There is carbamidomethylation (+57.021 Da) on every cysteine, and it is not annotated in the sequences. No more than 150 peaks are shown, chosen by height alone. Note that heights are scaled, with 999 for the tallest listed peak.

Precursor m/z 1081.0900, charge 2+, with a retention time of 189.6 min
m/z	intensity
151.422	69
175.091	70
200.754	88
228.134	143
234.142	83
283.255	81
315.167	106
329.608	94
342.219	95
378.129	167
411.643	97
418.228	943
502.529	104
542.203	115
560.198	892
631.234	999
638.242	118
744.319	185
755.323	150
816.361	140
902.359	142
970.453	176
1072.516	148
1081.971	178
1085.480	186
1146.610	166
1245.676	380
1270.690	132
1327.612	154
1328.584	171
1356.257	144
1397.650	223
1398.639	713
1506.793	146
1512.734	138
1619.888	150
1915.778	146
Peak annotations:
228.134  b2+
234.142  y2+
315.167  int. NSL
418.228  y4+
1146.610  y11+
1245.676  y12+
1506.793  y14+
1619.888  y15+
Assignment: INNSLLNFVNGMLVTLPSSK
Chance of being right: 90%
Competing matches: none close
Elemental formula: C96H161N25O29S | Theoretical neutral mass: 2160.1613 Da | Intensity explained: 26%

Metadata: The sample comes from Caenorhabditis elegans. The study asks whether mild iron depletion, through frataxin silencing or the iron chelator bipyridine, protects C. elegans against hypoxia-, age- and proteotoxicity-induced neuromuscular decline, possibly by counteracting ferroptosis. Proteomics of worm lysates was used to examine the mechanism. Protease used: trypsin. Recorded on Q Exactive.